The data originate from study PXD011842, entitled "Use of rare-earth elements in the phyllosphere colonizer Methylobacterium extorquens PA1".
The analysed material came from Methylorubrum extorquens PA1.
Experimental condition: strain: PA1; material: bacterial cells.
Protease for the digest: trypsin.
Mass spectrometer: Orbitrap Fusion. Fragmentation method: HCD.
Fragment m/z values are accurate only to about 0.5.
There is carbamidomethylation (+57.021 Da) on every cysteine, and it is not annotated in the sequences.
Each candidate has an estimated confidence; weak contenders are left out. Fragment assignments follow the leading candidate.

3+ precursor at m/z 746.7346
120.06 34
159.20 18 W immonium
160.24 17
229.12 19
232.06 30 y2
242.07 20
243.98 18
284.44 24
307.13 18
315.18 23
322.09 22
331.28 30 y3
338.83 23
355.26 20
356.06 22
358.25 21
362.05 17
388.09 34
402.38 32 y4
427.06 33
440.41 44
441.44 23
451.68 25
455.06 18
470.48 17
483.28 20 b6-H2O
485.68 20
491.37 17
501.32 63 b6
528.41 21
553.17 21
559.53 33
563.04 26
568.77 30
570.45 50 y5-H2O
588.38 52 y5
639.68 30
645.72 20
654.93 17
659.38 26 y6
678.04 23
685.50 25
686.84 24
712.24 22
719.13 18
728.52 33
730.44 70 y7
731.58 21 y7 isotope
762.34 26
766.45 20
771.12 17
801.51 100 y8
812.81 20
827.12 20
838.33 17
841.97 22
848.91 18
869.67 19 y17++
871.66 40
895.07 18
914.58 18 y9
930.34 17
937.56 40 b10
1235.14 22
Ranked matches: {"AGDGVTPLIITGNDLAAAWAVGR": "99%"}
PTMs: none
Formula: C99H160N28O31
Calculated monoisotopic mass: 2237.1804 Da
Precursor error: +0.7 ppm
Share of listed intensity explained: 34%
Bonds covered: 10 of 22
Protein match: DUF4159 domain-containing protein (KEC54_08460, A0AAX3WLJ7)
Measured neutral mass: 2237.182 Da
Order not shown by the fragments: A1-T6, P7-I10, T11-D14, G22-R23